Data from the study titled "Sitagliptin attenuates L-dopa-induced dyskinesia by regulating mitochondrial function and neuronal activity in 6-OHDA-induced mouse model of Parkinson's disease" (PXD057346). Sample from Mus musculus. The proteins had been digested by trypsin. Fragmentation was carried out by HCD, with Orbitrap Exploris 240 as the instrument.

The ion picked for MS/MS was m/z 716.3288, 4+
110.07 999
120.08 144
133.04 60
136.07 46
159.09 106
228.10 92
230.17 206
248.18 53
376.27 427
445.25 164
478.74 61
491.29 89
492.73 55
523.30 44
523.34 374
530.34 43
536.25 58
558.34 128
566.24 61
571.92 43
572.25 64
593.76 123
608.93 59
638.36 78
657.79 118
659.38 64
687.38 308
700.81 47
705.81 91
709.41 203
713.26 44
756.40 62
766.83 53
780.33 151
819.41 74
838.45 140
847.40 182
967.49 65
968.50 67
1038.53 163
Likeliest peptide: [TMT6plex]-SQLEC[Carbamidomethyl]HSDQNMHQAEEWFK[TMT6plex]
Certainty: 99%
PTMs: a TMT 6/10/11-plex tag on the N-terminus, carbamidomethylation on C5 and a TMT 6/10/11-plex tag on K19; Elemental formula: C117[13C]8H186N32[15N]2O39S2; Theoretical neutral mass: 2861.3267 Da; Error: -14.2 ppm; Bond coverage: 16 of 18; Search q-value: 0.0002; Organism: Mus musculus; Observed mass: 2861.286 Da; Residues the ladder does not order: S1-Q2, N10-M11
Annotation:
mz,ion
110.07,Imm-H
376.27,y1
523.34,y2
687.38,b4
230.17,whole tag
709.41,y3
847.40,b5
445.25,b2
1038.53,y6
780.33,b11++
120.08,Imm-F
838.45,y4
558.34,b3
593.76,b8++
657.79,b9++
159.09,Imm-W
705.81,b10-H2O++
819.41,a5
968.50,y5 isotope
967.49,y5
659.38,a4
566.24,b12+++
133.04,Imm-C(cam)
608.93,b13+++
536.25,b7++
492.73,b6++
530.34,a3